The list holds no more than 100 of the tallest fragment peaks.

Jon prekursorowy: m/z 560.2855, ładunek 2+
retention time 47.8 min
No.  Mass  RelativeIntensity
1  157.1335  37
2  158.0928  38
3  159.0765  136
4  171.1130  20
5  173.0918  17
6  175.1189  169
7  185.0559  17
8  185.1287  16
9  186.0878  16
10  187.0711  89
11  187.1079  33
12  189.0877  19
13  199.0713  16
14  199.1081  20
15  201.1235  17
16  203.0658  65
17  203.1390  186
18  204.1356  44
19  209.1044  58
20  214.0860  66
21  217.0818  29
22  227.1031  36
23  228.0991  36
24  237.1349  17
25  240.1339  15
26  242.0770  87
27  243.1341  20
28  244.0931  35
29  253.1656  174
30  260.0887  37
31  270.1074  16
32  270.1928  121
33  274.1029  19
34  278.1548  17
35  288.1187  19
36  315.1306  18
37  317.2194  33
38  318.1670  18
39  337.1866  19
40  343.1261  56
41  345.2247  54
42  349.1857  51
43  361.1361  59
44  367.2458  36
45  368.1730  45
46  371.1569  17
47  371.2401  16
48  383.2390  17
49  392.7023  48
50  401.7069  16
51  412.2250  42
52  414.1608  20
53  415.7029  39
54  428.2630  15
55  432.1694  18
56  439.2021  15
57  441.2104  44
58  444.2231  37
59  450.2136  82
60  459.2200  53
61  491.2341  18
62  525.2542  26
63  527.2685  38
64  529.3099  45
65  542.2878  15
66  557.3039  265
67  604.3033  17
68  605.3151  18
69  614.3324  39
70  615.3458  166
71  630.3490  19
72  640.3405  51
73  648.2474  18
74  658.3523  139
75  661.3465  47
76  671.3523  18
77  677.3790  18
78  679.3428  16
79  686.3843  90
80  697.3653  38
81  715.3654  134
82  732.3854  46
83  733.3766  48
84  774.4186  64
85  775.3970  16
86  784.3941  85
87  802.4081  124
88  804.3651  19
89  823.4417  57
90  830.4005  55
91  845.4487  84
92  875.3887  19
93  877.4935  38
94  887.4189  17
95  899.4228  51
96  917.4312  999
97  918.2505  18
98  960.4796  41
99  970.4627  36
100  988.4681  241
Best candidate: IRTGETGSDAL
Probability: 99%
Theoretical neutral mass: 1118.5568 Da
Precursor mass error: -0.3 ppm
Bonds covered: 8 of 10
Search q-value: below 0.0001
Organism: Ruegeria pomeroyi
Order not fixed by the main ion series: I1-R2, G7-S8
Labelled peaks: internal TG (159.0765), internal SD-H2O (185.0559), y2-H2O (185.1287), internal GE (187.0711), internal SD (203.0658), y2 (203.1390), internal GSD-H2O (242.0770), b2-NH3 (253.1656), internal GSD (260.0887), internal TGE-H2O (270.1074), b2 (270.1928), internal SDA (274.1029), internal TGE (288.1187), y3 (318.1670), b7-H2O++ (349.1857), internal TGSD (361.1361), b3 (371.2401), b8-H2O++ (392.7023), b8++ (401.7069), b4 (428.2630), internal RTGE (444.2231), b9-H2O++ (450.2136), b9++ (459.2200), a5 (529.3099), b5 (557.3039), b6-H2O (640.3405), b6 (658.3523), b7-H2O (697.3653), b8-H2O (784.3941), b8 (802.4081), b9-H2O (899.4228), b9 (917.4312), a10 (960.4796), b10-H2O (970.4627), b10 (988.4681)

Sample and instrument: The study's record names Alteromonas macleodii and Ruegeria pomeroyi DSS-3. Experimental condition: strain: DSS-3; material: cells; medium: acetate. The digesting enzyme was trypsin. Note that the instrument was Orbitrap Fusion.